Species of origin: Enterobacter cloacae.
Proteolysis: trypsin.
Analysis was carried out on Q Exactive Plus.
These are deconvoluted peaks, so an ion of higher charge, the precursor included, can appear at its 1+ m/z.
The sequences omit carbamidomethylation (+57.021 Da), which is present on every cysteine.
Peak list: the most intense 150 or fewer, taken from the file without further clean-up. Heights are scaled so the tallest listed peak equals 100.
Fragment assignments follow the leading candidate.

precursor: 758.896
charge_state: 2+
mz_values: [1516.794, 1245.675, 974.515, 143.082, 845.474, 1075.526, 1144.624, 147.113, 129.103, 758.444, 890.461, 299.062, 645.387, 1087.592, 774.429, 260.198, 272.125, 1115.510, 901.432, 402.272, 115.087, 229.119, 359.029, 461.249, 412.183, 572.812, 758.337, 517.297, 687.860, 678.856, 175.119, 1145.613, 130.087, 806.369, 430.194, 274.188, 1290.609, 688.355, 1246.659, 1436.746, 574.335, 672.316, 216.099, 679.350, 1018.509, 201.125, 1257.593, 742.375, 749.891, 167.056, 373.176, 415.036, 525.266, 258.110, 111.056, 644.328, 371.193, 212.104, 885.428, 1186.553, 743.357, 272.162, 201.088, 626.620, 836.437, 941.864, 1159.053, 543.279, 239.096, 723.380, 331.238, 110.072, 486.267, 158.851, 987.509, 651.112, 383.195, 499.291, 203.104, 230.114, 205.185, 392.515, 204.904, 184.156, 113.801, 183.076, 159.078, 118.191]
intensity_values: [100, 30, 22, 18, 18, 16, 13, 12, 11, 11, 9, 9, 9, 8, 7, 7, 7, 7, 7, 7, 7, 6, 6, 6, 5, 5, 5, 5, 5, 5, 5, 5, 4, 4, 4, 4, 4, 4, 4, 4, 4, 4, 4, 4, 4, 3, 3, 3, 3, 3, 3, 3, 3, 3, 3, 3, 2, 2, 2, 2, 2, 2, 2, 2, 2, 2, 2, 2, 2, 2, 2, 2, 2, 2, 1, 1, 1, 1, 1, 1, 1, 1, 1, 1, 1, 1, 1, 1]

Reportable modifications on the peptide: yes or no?
No modifications to list.

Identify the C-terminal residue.
K, that is, lysine.

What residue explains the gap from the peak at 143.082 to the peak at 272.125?
The step is 129.043; glutamate (E) has residue mass 129.043 and matches it.

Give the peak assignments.
y1	147.113
y2	260.198
y3	331.238
y4	402.272
y5	517.297
y6	645.387
y7	774.429
y8	845.474
y9	974.515
y10	1087.592
y11	1144.624
y11^2	572.812
y12	1245.675
y13^2	687.860
y14^2	723.380
b2	143.082
b3	272.125
b4	373.176
b5	430.194
b6	543.279
b7	672.316
b8	743.357
b11	1115.510
b12	1186.553
b13	1257.593
y1-H2O	129.103
y1-NH3	130.087
y5-H2O	499.291
y13-H2O^2	678.856
b5-H2O	412.183
b6-H2O	525.266
a2	115.087
a7	644.328
p-H2O^2	749.891
p	1516.794
internal-TG	159.078
internal-AE-H2O	183.076
internal-AE	201.088
internal-DAA	258.110
internal-TGL	272.162
internal-GLEA	371.193

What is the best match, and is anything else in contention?
AAETGLEAEKDAALK
Confidence: secure, 99%

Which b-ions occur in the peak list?
b2, b3, b4, b5, b6, b7, b8, b11, b12 and b13.

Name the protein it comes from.
Uncharacterized protein (HWQ14_13480, A0A7H8UFJ9), residues 55 to 69.